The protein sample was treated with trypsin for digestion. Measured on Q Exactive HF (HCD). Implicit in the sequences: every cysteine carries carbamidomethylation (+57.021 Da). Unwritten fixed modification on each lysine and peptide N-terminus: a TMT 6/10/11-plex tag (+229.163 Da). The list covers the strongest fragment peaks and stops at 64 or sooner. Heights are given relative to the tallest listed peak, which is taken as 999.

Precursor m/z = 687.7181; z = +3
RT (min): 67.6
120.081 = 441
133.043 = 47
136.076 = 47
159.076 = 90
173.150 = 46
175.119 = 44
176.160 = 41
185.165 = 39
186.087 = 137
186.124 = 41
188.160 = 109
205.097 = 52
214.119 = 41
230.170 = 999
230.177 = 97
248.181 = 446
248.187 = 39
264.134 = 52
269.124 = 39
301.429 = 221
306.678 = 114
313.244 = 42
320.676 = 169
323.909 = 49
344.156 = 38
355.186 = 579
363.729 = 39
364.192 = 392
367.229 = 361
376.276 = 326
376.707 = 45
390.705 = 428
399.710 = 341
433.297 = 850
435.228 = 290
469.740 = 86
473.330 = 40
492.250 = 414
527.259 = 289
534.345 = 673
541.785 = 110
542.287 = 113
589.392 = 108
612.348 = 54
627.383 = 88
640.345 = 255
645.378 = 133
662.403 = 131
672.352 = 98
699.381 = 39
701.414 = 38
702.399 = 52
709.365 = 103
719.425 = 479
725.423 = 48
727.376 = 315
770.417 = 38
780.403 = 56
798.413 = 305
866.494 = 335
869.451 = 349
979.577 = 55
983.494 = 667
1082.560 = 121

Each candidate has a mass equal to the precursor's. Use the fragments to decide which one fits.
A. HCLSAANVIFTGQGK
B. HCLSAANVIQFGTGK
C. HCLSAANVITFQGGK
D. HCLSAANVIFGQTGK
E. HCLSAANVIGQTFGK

HCLSAANVIFGQTGK, choice D. Per candidate, the matched b and y ions number 20 for A, 20 for B, 19 for C, 22 for D and 19 for E.

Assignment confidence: confident, 99%
Peak annotations:
120.081 → imm. F
133.043 → imm. C(cam)
159.076 → internal SA
186.087 → internal AN
186.124 → internal NV-CO
205.097 → internal FG
214.119 → internal NV
230.170 → intact tag
264.134 → b2^2
320.676 → b3^2
344.156 → internal SAAN
355.186 → b4-H2O^2
364.192 → b4^2
367.229 → b1
376.276 → y1
390.705 → b5-H2O^2
399.710 → b5^2
433.297 → y2
435.228 → b6^2
492.250 → b7^2
527.259 → b2
534.345 → y3
541.785 → b8^2
542.287 → b8^2 isotope
612.348 → a3
640.345 → b3
645.378 → y4-NH3
662.403 → y4
699.381 → a4
701.414 → y5-H2O
702.399 → y5-NH3
709.365 → b4-H2O
719.425 → y5
727.376 → b4
770.417 → a5
780.403 → b5-H2O
798.413 → b5
866.494 → y6
869.451 → b6
979.577 → y7
983.494 → b7
1082.560 → b8